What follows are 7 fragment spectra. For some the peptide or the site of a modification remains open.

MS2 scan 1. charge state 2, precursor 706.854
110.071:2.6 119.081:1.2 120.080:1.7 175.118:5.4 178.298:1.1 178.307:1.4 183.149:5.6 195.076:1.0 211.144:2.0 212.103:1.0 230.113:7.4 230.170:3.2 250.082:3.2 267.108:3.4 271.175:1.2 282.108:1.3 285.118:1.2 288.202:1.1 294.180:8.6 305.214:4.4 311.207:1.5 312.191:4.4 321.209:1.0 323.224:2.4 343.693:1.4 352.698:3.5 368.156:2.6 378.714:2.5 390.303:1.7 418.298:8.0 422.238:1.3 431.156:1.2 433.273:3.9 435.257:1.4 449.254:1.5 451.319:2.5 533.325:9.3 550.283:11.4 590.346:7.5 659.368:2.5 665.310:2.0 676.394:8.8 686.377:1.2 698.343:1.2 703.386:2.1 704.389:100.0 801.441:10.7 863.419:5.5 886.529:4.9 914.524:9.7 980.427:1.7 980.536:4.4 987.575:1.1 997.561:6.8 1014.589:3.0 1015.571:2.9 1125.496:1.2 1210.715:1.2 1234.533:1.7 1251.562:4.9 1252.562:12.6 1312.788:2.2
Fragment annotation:
y1	175.118
y2	288.202
y4	550.283
y5	665.310
y7	980.427
b1	433.273
b4	863.419
b6	1125.496
y2-NH3	271.175
p-NH3 2+	698.343
intact tag	305.214
Match: [+304.2071]-QWEDLC[+45.9877]LR [0.90]
Protein: Nesprin-2 (Syne2, Q6ZWQ0)
Protein's organism: Mus musculus

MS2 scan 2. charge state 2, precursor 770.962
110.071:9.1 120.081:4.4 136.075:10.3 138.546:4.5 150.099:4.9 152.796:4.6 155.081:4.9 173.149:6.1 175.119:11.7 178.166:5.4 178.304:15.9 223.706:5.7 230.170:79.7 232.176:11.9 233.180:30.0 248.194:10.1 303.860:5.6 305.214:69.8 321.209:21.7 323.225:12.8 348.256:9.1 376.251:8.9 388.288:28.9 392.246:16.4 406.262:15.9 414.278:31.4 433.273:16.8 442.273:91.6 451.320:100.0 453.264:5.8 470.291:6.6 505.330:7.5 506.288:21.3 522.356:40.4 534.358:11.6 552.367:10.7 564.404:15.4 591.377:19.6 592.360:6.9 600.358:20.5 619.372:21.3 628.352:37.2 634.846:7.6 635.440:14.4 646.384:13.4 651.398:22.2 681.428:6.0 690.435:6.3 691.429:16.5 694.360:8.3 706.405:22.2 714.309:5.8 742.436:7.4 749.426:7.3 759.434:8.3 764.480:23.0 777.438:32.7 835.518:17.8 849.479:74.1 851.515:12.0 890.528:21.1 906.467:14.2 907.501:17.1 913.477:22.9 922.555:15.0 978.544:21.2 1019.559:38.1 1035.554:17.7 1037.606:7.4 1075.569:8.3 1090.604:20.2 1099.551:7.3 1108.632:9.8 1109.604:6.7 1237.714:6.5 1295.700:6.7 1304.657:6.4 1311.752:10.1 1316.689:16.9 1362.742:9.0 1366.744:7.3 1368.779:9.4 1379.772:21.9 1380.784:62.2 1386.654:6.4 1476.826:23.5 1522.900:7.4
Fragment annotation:
y1	451.320
y2	522.356
y3	651.398
y4	764.480
y5	835.518
y6	922.555
b1	392.246
b2	506.288
b3	619.372
b4	706.405
b5	777.438
b6	890.528
b7	1019.559
b8	1090.604
y2-NH3	505.330
y6-NH3 2+	453.264
b5-H2O	759.434
a3	591.377
intact tag	305.214
Match: [TMTpro]-SNLSALEAK[TMTpro] [0.99]
PTMs: a TMTpro tag on the N-terminus and a TMTpro tag on K9
Formula: C55[13C]14H119N13[15N]4O21
Protein: Transport and Golgi organization protein 6 homolog (Tango6, Q8C3S2)
Protein's organism: Mus musculus

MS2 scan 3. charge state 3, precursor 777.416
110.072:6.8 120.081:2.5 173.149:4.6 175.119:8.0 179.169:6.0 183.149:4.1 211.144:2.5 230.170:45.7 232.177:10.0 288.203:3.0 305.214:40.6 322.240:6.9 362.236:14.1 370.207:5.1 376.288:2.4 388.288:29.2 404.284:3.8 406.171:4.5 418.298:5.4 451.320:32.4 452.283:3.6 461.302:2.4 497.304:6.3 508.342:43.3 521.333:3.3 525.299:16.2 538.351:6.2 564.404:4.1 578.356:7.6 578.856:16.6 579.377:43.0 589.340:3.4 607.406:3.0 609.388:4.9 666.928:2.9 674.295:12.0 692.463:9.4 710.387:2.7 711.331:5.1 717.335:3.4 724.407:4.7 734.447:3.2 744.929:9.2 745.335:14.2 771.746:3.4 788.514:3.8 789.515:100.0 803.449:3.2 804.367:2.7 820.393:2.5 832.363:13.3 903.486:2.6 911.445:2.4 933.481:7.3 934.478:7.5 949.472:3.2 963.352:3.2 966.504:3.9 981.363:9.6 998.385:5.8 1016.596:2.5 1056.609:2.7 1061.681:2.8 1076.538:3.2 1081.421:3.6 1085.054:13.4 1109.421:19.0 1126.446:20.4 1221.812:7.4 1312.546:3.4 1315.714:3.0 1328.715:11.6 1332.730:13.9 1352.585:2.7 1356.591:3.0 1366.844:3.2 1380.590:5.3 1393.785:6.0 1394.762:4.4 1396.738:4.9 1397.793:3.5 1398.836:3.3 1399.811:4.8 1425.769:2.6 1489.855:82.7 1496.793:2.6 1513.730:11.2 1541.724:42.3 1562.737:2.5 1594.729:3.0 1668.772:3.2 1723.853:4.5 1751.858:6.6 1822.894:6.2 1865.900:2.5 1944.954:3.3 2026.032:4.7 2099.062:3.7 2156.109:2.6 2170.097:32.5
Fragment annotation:
y1	451.320
y2	508.342
y3	579.377
y4	692.463
y5	789.515
y6	1221.812
b1	362.236
b2	525.299
b3	674.295
b4	745.335
b5	832.363
b6	981.363
b7	1109.421
b8	1541.724
b10	1751.858
b11	1822.894
y7-NH3 2+	666.928
b6-H2O	963.352
a2	497.304
a4	717.335
a5	804.367
a7	1081.421
a8	1513.730
a10	1723.853
p-NH3 3+	771.746
internal PI-CO	183.149
internal PI	211.144
intact tag	305.214
Match: [+304.2071]-GYC[+45.9877]ASC[+45.9877]QK[+304.2071]PIAGK[+304.2071] [0.90]
Protein: Leupaxin (Lpxn, Q99N69)
Protein's organism: Mus musculus

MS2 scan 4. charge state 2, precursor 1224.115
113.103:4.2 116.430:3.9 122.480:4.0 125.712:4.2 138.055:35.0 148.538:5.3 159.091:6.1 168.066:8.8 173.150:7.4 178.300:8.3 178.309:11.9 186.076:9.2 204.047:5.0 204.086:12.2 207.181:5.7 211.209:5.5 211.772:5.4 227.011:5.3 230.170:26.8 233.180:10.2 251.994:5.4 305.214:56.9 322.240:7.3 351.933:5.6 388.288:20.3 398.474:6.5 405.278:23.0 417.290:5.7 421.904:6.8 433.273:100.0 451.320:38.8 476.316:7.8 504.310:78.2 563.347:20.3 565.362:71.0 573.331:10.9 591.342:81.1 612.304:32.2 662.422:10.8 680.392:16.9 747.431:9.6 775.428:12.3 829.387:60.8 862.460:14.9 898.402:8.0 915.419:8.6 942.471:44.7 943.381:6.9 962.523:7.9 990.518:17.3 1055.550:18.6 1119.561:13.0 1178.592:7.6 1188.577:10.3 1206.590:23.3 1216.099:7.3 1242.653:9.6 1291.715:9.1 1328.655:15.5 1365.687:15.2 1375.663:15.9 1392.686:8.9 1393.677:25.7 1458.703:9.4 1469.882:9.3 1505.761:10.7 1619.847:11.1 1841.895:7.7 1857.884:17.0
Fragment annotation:
y1	451.320
y2	565.362
y3	680.392
y4	829.387
y5	942.471
y6	1055.550
y8	1328.655
b1	433.273
b2	504.310
b3	591.342
b5	775.428
b6	862.460
b7	990.518
b8	1119.561
b9	1206.590
b11	1505.761
b3-H2O	573.331
b9-H2O	1188.577
a1	405.278
a2	476.316
a3	563.347
a5	747.431
a7	962.523
a9	1178.592
immonium W	159.091
intact tag	305.214
Match: [+304.2071]-QASPSSQESWIIC[+45.9877]DNK[+304.2071] [0.90]
Protein: Scavenger receptor cysteine-rich type 1 protein M130 (Cd163, Q2VLH6)
Protein's organism: Mus musculus

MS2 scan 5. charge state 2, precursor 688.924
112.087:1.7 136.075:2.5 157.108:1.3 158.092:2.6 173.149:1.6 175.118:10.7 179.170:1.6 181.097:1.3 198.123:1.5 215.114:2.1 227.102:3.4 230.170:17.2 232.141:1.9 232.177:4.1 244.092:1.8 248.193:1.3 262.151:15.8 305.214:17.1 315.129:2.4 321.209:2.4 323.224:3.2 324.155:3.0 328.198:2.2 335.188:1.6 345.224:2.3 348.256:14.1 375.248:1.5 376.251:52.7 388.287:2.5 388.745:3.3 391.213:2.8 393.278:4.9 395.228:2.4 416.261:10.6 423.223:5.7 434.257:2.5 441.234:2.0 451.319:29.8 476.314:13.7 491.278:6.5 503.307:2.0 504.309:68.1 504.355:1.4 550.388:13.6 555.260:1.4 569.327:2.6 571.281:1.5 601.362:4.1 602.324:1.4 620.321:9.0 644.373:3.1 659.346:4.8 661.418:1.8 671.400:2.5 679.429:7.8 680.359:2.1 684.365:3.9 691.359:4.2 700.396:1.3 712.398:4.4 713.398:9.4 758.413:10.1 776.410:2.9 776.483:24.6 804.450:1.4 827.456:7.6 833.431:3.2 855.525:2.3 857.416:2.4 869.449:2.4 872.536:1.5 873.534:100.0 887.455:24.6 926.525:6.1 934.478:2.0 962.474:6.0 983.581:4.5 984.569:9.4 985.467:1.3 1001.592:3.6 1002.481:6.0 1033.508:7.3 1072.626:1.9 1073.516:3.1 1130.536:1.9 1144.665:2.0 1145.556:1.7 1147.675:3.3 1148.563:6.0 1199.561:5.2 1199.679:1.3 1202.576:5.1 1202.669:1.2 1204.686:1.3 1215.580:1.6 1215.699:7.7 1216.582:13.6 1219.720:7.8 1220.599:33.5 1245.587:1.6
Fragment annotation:
y1	451.319
y2	550.388
y3	679.429
y4	776.483
y4 2+	388.745
y5	873.534
y6	1001.592
b1	376.251
b2	504.309
b3	601.362
b5	827.456
b6	926.525
y3-H2O	661.418
y5-H2O	855.525
y6-H2O	983.581
y6-NH3	984.569
a1	348.256
a2	476.314
internal PE	227.102
internal PPE	324.155
internal PPEV	423.223
intact tag	305.214
Match: [TMTpro]-AQPPEVK[TMTpro] [0.99]
PTMs: a TMTpro tag on the N-terminus and a TMTpro tag on K7
Formula: C50[13C]14H107N11[15N]4O17
Protein: Solute carrier family 2, facilitated glucose transporter member 9 (Slc2a9, Q3T9X0)
Protein's organism: Mus musculus

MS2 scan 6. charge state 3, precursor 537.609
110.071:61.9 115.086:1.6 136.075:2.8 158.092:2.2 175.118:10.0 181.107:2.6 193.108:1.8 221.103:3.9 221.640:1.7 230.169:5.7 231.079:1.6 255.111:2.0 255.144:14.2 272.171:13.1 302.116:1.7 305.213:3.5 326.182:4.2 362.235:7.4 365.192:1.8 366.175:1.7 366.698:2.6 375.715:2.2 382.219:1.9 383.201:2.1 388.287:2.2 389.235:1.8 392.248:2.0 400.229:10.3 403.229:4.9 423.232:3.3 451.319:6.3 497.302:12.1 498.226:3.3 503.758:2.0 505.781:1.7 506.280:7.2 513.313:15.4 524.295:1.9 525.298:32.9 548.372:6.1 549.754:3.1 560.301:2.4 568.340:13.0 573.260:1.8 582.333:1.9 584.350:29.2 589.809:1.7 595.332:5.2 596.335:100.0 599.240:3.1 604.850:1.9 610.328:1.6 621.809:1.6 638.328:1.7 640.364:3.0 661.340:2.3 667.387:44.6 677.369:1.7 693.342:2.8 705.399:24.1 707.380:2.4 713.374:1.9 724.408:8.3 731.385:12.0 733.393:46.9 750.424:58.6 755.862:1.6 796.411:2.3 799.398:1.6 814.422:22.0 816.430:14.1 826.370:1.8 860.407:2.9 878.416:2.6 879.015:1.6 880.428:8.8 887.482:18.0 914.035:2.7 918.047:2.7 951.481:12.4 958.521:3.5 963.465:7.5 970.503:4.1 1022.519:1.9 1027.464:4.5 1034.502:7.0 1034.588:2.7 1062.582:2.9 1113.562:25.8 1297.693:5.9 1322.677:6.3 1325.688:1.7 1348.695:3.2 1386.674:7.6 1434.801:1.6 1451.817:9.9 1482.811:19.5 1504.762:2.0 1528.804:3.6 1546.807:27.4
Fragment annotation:
y1	175.118
y2	272.171
y3	400.229
y4	513.313
y5	584.350
y6	731.385
y7	878.416
b1	362.235
b2	525.298
b3	596.335
b4	733.393
b5	880.428
b6	1027.464
b7 2+	549.754
y1-NH3	158.092
y2-NH3	255.144
y3-H2O	382.219
y3-NH3	383.201
y6-CH4SO	667.387
y7-CH4SO	814.422
y8-CH4SO	951.481
y9-CH4SO	1022.519
b5-CH4SO	816.430
b6-CH4SO	963.465
b7-CH4SO	1034.502
a2	497.302
a3	568.340
a4	705.399
immonium H	110.071
immonium Y	136.075
intact tag	305.213
Match: [TMTpro]-GYAHM[Oxidation]M[Oxidation]AIQPR [0.99]
PTMs: a TMTpro tag on the N-terminus, oxidation on M5 and oxidation on M6
Formula: C63[13C]7H112N18[15N]2O19S2
Protein: Laminin subunit alpha-5 (Lama5, Q61001)
Protein's organism: Mus musculus

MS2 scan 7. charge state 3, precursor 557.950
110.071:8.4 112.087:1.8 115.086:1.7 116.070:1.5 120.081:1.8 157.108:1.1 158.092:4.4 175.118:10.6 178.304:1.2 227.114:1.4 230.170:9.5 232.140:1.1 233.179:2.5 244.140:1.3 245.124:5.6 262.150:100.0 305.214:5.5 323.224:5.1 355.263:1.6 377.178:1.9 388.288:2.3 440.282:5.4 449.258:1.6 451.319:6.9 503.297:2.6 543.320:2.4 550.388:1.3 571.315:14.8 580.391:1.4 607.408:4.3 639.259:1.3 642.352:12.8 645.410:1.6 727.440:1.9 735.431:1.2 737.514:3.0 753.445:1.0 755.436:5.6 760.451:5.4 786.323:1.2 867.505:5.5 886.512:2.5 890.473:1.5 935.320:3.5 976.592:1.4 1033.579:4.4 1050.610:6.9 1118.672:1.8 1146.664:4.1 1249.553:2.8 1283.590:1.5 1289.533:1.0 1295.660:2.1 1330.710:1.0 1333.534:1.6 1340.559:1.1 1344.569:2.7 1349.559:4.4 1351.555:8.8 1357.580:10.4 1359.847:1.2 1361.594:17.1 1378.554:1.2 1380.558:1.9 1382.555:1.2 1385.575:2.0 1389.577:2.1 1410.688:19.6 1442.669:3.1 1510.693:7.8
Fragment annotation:
y1	175.118
y2	262.150
y3	377.178
y5	639.259
y6	786.323
y7	935.320
b1	737.514
b2	886.512
b3	1033.579
b4	1146.664
b5	1295.660
b6	1410.688
y1-H2O	157.108
y1-NH3	158.092
y2-H2O	244.140
y2-NH3	245.124
a4	1118.672
immonium R-NH3	112.087
immonium F	120.081
intact tag	305.214
Match: [+304.2071]-K[+304.2071]C[+45.9877]FIC[+45.9877]DSR [0.45]; else [+304.2071]-K[+304.2071]C[+45.9877]FLC[+45.9877]DSR [0.45]
The sequence fits with Ile and with Leu.

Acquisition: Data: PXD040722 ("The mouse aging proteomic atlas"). Species sampled: Mus musculus. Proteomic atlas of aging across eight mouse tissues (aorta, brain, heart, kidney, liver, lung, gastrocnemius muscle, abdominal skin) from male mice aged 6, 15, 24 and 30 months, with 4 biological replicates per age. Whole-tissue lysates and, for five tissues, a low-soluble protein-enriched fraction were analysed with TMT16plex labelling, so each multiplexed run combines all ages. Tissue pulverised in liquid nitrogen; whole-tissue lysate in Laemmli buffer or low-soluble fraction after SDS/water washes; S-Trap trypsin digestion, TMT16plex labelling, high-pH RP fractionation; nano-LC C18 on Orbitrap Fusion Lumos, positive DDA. The protease here was trypsin. The mass spectrometer was Orbitrap Fusion Lumos.